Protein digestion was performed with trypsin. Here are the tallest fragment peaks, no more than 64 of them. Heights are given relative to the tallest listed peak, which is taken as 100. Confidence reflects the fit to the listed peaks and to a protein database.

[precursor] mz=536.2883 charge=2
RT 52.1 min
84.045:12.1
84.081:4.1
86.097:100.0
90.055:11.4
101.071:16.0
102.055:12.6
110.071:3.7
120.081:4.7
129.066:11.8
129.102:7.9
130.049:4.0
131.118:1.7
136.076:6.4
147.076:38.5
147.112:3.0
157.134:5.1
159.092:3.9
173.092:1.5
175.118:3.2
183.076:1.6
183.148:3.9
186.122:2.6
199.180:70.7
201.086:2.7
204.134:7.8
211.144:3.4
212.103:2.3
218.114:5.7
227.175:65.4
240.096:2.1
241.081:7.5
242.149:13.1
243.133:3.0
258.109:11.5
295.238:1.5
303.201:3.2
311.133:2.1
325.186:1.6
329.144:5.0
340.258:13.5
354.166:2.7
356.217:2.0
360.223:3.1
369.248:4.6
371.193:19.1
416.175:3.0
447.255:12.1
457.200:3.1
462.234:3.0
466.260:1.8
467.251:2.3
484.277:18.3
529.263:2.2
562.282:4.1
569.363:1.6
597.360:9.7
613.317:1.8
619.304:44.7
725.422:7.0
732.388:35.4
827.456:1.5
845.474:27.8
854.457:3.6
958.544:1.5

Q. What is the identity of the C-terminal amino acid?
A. A, that is, alanine.

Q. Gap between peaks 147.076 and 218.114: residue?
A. Delta = 71.038; match: alanine (A) (residue mass 71.037).

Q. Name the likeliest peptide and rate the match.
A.
1. IQELLQEAGA	0.99

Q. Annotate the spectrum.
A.
* 84.045 = Imm-E-H2O
* 86.097 = Imm-L/I
* 90.055 = y1
* 101.071 = Imm-Q
* 102.055 = Imm-E
* 129.066 = y2-H2O
* 147.076 = y2
* 218.114 = y3
* 240.096 = EAG-H2O internal
* 242.149 = b2
* 258.109 = EAG internal
* 329.144 = y4-H2O
* 354.166 = b3-NH3
* 356.217 = ELL internal
* 371.193 = b3
* 457.200 = y5-H2O
* 467.251 = b4-NH3
* 484.277 = b4
* 569.363 = a5
* 597.360 = b5
* 725.422 = b6
* 854.457 = b7

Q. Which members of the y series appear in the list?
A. y1, y2 and y3.